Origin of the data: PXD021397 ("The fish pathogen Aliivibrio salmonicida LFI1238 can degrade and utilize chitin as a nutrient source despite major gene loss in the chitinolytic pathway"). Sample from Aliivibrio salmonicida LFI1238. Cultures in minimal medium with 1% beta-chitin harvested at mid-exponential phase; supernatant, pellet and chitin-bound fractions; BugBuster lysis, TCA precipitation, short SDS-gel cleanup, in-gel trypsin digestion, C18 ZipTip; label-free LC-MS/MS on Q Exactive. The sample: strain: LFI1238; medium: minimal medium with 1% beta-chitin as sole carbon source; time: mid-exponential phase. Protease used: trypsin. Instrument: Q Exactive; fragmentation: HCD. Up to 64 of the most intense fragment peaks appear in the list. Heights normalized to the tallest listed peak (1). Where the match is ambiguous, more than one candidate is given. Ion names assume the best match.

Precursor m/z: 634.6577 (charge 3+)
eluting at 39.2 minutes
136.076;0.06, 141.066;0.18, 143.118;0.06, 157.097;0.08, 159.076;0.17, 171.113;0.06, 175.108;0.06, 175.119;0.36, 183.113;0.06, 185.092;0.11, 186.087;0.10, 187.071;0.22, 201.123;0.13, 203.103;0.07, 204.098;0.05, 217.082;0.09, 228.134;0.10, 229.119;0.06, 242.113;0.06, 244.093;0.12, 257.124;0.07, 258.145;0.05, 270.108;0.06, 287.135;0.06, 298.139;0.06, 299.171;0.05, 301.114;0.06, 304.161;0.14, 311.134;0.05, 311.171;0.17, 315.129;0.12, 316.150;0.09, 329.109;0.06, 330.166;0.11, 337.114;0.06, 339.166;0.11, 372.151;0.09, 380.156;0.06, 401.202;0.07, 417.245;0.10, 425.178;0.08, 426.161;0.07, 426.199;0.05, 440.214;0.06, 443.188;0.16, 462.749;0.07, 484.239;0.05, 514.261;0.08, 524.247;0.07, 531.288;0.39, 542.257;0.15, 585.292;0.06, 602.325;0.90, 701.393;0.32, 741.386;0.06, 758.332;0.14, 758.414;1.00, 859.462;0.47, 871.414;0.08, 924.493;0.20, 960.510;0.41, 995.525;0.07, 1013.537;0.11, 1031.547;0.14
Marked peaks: 175.119 is y1 | 304.161 is y2 | 417.245 is y3 | 531.288 is y4 | 602.325 is y5 | 701.393 is y6 | 758.414 is y7 | 859.462 is y8 | 960.510 is y9 | 1031.547 is y10 | 187.071 is b2 | 315.129 is b3 | 372.151 is b4 | 443.188 is b5 | 542.257 is b6 | 758.332 is b8 | 871.414 is b9 | 514.261 is y4-NH3 | 741.386 is y7-NH3 | 1013.537 is y10-H2O | 425.178 is b5-H2O | 426.161 is b5-NH3 | 524.247 is b6-H2O | 159.076 is a2 | 287.135 is a3 | 143.118 is int. AV-CO | 157.097 is int. GV | 171.113 is int. AV | 175.108 is int. TT-CO | 183.113 is int. VT-H2O | 185.092 is int. TT-H2O | 186.087 is int. QG | 201.123 is int. VT | 203.103 is int. TT | 217.082 is int. TD | 228.134 is int. NL | 229.119 is int. DL | 244.093 is int. DQ | 257.124 is int. QGA | 258.145 is int. TGV | 298.139 is int. VTD-H2O | 299.171 is int. ANL | 301.114 is int. DQG | 316.150 is int. VTD | 330.166 is int. TDL | 401.202 is int. TDLA
First choice: ADQGAVTDLATTGVANLER
Probability: 0.99
Mods: none
Elemental formula: C78H132N24O31
Error: +1.2 ppm
Protein: Small-conductance mechanosensitive channel (mscS, B6EKX8)
Protein's organism: Aliivibrio salmonicida
Measured neutral mass: 1900.951 Da
Residues the ladder does not order: A1-D2, T7-D8